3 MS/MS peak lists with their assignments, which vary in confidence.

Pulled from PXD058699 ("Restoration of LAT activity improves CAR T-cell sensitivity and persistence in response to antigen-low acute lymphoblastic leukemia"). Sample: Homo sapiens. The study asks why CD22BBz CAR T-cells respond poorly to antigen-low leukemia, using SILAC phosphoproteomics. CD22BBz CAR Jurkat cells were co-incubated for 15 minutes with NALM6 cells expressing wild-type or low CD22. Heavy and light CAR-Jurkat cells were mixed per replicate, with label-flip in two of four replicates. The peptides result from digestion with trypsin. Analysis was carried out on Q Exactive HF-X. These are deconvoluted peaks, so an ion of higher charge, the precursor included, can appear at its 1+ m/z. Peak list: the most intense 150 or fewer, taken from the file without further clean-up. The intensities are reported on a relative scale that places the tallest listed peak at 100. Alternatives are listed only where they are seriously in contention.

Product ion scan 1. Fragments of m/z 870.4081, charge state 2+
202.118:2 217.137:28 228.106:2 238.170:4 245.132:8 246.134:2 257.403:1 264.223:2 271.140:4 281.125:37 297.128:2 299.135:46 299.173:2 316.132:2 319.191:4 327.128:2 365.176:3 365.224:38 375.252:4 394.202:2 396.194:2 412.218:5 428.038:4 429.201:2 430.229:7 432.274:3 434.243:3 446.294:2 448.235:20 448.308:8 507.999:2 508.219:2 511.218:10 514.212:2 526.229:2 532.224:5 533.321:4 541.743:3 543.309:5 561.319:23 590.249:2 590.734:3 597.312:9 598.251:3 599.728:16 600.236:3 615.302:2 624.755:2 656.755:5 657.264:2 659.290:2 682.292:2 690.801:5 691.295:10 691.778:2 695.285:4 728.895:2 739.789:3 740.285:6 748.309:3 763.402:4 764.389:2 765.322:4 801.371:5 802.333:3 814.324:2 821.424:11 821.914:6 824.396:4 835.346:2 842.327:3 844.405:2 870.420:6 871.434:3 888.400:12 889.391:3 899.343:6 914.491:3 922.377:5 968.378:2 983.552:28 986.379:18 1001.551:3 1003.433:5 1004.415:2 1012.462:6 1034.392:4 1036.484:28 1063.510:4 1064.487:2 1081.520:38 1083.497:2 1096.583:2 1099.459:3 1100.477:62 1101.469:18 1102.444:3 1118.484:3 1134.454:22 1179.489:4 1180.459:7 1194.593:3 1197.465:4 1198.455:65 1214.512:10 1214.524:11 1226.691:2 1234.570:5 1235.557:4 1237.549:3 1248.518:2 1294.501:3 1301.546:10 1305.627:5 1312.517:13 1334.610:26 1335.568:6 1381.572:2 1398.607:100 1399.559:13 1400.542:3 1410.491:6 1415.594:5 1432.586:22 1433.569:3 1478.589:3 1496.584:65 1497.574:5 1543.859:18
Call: DAK[+4.0251]EIPS[+79.9663]ATQS[+79.9663]PISK[+4.0251]
Probability: 25%
Runners-up: DAK[+4.0251]EIPS[+79.9663]AT[+79.9663]QSPISK[+4.0251], probability 10%; something else, probability 65%
Assignments (first sequence):
238.170: y2
319.191: b3
448.235: b4
448.308: y4
533.321: a5
543.309: b5-H2O
561.319: b5
590.249: y10²⁺
615.302: y5
695.285: b12²⁺
821.424: p-H3PO4²⁺
844.405: y7
1081.520: y10-H3PO4

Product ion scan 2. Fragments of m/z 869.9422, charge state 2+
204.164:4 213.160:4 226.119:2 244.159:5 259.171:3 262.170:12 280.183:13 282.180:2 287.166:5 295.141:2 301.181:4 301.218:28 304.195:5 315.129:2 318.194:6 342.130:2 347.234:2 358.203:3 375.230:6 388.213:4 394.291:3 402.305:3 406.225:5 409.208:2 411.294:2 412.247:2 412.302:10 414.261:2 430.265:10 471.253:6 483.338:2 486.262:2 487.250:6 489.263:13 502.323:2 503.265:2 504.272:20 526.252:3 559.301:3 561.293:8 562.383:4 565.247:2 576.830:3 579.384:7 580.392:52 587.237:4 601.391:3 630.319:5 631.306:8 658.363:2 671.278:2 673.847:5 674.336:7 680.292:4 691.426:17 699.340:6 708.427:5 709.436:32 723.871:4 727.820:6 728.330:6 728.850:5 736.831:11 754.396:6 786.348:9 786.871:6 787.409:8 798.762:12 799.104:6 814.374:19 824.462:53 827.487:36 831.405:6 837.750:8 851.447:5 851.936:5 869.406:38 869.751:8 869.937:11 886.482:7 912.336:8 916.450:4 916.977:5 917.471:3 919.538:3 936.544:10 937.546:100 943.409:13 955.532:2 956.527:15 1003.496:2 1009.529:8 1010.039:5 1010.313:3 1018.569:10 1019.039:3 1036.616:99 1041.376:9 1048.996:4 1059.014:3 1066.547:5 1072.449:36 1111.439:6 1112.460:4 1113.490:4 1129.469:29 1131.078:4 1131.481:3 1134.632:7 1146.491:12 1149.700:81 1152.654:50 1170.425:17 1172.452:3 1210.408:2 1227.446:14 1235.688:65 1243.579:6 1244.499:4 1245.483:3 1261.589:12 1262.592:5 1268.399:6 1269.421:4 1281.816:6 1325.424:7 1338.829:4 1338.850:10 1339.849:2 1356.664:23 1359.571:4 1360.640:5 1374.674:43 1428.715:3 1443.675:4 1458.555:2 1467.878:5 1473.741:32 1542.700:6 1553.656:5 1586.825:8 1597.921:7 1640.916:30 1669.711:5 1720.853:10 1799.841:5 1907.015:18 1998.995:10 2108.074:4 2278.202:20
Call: DTGK[+4.0251]T[+79.9663]PVEPEVAIHR[+6.0201]
Probability: 80%
Runners-up: something else, probability 20%
Assignments:
318.194: y2
388.213: b4-H2O
406.225: b4
414.261: y3-NH3
489.263: b5-H3PO4
502.323: y4
576.830: y10²⁺
587.237: b5
601.391: y5
827.487: y7
956.527: y8
1134.632: y10-H2O
1152.654: y10
1235.688: y11-H3PO4

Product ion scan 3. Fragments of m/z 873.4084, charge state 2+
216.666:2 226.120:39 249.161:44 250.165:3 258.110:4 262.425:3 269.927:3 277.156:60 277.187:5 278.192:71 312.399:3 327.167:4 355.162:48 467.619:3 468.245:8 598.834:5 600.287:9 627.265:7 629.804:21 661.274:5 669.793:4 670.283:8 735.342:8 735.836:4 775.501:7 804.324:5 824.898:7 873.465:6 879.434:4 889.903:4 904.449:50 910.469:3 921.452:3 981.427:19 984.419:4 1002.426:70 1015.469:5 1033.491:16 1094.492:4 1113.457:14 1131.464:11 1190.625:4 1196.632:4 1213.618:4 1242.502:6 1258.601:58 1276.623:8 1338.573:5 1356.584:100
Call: LYLPQEPTSEET[+79.9663]PR[+6.0201]
Probability: 85%
Runners-up: something else, probability 15%
Molecular formula: C67[13C]6H115N18O29P
Calculated mass: 1744.8016 Da
Organism: Homo sapiens
Assignments:
226.120: PQ internal
249.161: a2
250.165: a2 iso1
258.110: QE internal
277.156: b2
278.192: y2
355.162: PQE internal
468.245: LPQE internal
629.804: y11-H3PO4²⁺
669.793: y11-H2O²⁺
670.283: y11-NH3²⁺
735.342: y12²⁺
804.324: y6
904.449: y8-H3PO4
984.419: y8-H2O
1002.426: y8
1033.491: y9-H3PO4
1113.457: y9-H2O
1131.464: y9
1242.502: y10-NH3
1258.601: y11-H3PO4
1338.573: y11-H2O
1356.584: y11